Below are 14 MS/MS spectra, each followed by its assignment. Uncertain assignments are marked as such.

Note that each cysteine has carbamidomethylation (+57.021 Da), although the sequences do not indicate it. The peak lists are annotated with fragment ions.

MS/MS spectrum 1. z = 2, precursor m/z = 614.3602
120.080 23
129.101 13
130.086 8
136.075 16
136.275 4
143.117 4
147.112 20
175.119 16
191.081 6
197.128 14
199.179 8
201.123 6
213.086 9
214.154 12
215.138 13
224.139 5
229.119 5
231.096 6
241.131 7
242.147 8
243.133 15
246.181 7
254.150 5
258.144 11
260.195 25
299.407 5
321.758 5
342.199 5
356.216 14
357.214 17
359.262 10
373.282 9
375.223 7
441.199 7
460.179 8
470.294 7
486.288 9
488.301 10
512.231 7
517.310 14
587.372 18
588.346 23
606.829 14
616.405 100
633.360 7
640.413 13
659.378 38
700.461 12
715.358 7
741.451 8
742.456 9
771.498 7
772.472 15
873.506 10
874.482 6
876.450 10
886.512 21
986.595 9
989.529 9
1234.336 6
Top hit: no confident match

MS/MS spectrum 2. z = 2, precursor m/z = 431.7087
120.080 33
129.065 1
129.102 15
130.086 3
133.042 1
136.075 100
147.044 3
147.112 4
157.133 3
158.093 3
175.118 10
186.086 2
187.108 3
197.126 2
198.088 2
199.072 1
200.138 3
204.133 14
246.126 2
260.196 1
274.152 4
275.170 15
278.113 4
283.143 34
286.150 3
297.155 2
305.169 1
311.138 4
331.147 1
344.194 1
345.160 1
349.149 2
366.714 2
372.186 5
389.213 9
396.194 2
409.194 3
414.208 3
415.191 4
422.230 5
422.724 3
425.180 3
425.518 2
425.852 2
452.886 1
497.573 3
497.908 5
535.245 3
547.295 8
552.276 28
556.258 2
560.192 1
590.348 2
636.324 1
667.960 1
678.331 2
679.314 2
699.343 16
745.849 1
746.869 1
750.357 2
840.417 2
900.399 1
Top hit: unknown

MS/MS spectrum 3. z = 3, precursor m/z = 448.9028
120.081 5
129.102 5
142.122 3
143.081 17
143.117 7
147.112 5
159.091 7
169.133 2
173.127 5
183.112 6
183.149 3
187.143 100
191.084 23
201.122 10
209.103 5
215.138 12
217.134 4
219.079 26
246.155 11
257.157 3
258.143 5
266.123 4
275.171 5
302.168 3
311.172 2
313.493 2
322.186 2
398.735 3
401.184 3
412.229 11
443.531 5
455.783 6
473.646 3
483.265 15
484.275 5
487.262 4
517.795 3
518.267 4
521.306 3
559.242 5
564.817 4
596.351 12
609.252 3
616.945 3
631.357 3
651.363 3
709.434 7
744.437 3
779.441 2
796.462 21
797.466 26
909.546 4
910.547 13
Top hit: unknown

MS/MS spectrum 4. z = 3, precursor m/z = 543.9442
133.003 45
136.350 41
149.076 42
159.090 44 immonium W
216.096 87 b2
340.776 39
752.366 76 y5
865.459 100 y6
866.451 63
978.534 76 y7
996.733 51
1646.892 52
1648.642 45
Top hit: TNAPMHLLWDIYR
Chance of being right: 0.90

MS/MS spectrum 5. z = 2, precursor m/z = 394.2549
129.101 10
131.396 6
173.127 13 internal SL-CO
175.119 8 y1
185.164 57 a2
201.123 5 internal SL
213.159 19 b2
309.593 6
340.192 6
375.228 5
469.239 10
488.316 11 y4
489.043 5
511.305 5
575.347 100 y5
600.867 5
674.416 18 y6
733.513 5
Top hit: IVSLISR
Chance of being right: 0.95

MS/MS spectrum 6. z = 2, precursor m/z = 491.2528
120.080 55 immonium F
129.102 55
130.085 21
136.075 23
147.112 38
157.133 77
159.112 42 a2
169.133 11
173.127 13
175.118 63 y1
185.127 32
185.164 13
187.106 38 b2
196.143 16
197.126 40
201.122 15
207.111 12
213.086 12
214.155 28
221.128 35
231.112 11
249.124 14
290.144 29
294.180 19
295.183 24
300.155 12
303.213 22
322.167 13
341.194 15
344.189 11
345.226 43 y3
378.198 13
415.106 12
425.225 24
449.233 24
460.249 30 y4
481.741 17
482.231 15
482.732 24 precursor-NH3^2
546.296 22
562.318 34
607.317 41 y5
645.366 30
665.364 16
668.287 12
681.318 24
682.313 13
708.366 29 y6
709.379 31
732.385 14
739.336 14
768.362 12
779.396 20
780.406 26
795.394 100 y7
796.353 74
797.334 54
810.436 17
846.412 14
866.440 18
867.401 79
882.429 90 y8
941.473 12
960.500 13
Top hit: VSSTFDGLR
Chance of being right: 0.99

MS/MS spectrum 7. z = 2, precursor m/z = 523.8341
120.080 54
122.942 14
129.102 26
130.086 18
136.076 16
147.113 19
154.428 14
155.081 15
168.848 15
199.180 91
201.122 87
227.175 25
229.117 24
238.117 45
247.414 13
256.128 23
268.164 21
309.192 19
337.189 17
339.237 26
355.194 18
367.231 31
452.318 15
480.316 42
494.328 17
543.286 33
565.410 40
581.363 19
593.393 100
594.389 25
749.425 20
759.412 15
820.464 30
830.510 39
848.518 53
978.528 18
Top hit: unknown

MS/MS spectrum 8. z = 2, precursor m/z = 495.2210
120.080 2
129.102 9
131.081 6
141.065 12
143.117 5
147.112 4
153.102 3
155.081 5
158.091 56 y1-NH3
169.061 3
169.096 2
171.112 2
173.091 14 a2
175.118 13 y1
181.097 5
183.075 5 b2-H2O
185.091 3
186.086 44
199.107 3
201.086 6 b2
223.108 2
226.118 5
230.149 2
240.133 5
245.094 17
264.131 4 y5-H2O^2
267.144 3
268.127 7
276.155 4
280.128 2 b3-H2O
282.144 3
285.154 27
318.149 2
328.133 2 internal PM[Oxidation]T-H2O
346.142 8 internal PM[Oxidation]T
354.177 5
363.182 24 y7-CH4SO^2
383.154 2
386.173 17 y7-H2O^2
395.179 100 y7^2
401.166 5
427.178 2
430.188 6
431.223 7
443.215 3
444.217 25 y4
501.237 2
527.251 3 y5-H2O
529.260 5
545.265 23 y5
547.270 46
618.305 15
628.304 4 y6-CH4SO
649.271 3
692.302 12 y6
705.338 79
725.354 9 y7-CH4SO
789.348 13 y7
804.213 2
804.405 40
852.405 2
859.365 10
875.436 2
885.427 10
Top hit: EAPM[Oxidation]TPGDR
Chance of being right: 0.85

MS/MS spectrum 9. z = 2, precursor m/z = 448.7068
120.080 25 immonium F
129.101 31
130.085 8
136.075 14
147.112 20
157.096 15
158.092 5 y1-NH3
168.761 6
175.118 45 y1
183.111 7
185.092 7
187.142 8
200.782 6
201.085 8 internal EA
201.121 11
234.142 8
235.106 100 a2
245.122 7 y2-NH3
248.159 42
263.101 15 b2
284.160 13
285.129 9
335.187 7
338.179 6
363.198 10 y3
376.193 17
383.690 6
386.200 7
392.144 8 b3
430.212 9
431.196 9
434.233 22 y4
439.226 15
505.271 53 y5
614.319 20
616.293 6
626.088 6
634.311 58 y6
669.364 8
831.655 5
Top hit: DFEAATSR
Chance of being right: 0.80

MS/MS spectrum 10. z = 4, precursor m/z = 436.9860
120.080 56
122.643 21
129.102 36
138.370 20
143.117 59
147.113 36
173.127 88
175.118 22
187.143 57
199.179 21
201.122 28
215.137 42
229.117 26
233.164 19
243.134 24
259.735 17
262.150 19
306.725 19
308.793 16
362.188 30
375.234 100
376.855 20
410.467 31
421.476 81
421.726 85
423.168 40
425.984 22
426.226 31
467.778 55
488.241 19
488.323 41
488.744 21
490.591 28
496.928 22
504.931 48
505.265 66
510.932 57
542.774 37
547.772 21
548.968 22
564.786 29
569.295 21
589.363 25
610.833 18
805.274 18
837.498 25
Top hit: no peptide assigned

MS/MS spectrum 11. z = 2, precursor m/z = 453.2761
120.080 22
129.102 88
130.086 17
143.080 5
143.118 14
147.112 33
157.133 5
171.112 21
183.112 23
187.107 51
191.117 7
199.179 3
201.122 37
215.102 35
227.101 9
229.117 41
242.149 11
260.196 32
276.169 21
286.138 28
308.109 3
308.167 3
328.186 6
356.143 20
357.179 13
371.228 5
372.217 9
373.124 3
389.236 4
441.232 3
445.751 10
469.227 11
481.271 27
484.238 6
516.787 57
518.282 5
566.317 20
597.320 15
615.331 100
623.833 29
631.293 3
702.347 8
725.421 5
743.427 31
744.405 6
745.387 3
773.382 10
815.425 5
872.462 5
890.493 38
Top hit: no reliable match

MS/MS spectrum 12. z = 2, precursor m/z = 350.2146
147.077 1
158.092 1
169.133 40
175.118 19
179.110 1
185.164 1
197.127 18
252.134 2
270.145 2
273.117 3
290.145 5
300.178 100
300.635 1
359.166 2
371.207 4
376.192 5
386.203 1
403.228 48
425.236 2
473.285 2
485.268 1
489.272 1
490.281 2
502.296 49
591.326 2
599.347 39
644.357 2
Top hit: no reliable match

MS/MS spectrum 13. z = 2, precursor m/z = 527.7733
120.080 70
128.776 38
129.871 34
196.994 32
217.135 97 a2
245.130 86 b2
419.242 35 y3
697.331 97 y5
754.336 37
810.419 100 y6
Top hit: MLIYDIMR
Chance of being right: 0.75

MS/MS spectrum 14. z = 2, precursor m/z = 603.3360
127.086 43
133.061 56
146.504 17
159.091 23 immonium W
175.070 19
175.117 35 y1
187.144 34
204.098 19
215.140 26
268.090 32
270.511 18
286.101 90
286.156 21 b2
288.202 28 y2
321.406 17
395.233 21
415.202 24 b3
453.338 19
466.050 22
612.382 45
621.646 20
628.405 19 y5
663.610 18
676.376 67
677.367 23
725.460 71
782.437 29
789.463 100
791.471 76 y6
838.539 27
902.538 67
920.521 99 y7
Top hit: VWEYLNLIR
Chance of being right: 0.85

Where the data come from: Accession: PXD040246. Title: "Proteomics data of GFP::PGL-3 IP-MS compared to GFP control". Sampled organism(s): Caenorhabditis elegans. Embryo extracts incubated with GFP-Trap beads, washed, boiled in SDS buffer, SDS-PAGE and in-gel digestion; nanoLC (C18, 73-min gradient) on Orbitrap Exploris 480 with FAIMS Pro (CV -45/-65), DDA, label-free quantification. Conditions of this sample: material: embryos; treatment: heat stress (26 °C); extract: GFP-Trap immunoprecipitation. Proteolytic enzyme: trypsin. Instrument used: Orbitrap Exploris 480. Fragmentation used: HCD.